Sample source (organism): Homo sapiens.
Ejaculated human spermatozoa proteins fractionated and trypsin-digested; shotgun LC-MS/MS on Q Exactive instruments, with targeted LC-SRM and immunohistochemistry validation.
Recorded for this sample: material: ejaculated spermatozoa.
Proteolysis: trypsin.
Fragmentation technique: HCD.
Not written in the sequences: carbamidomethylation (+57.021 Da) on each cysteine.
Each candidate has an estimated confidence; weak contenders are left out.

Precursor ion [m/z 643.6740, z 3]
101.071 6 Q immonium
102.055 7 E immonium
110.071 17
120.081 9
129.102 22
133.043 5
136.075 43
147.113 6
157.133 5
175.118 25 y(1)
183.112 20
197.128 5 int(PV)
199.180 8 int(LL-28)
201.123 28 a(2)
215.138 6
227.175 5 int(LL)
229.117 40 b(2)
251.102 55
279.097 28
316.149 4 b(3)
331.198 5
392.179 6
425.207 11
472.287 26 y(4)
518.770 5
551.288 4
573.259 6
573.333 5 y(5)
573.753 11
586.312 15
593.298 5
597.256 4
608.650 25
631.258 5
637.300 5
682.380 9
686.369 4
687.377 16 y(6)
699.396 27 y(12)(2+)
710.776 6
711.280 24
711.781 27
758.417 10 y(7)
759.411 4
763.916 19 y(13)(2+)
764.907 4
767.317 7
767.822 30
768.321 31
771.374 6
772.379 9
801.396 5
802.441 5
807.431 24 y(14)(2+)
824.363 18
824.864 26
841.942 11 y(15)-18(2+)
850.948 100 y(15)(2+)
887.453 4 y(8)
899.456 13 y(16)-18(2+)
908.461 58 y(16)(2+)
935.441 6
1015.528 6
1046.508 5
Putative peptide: LDSSELLRQEANTPVTR
P(correct): 99%
Modifications: none
Calculated monoisotopic mass: 1927.9963 Da
Precursor mass error: +2.0 ppm
Intensity explained: 44%
Bonds covered: 11 of 16
Organism: Homo sapiens
Residues whose order the peaks leave open: L6-Q9, P14-T16